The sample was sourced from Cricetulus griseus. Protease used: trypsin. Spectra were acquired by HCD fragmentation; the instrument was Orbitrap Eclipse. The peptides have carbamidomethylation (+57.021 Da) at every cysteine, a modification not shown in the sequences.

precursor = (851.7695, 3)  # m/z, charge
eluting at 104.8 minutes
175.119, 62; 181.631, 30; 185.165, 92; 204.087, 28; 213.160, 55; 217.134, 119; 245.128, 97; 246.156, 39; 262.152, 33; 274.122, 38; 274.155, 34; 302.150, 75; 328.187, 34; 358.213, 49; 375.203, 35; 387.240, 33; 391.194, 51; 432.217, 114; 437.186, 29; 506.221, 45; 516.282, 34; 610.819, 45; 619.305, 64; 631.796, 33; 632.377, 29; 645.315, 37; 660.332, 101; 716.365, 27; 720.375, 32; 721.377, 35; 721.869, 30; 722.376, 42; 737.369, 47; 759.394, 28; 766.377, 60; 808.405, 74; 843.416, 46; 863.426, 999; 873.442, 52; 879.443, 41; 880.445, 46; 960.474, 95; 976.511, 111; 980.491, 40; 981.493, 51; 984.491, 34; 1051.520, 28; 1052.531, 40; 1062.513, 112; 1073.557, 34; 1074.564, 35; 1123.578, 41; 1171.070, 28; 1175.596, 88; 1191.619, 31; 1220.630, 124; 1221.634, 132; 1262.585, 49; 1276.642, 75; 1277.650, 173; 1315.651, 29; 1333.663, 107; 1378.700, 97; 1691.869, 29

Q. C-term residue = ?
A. Arginine, symbol R.

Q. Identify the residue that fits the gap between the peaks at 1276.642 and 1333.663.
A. Difference 57.021, in line with glycine (G) (residue mass 57.021).

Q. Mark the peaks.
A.
175.119 y1 +R
262.152 y2 +S
391.194 y3 +E
506.221 y4 +D
619.305 y5 +L
766.377 y6 +F
863.426 y7 +P
432.217 y7++
976.511 y8 +L
1123.578 y9 +F
1220.630 y10 +P
610.819 y10++
1277.650 y11 +G
1378.700 y12 +T
1171.070 y20++
213.160 b2 +VL
328.187 b3 +D
1062.513 b9
1175.596 b10 +I
1276.642 b11 +T
1333.663 b12 +G
1315.651 b12-H2O
185.165 a2
217.134 int PF-CO
245.128 int PF
302.150 int GPF
358.213 int PFL
1221.634 y10 M+1

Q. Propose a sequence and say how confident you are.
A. VLDSFKENEITGPFLPFLDESR, very high
Likely also present: LCYVALDFEQEMATAASSSSLEK, charge 3, m/z 850.73; its peaks: b2 274.122, b3 437.186, b6 720.375, y7 737.369, y8 808.405, y9 879.443, y10 980.491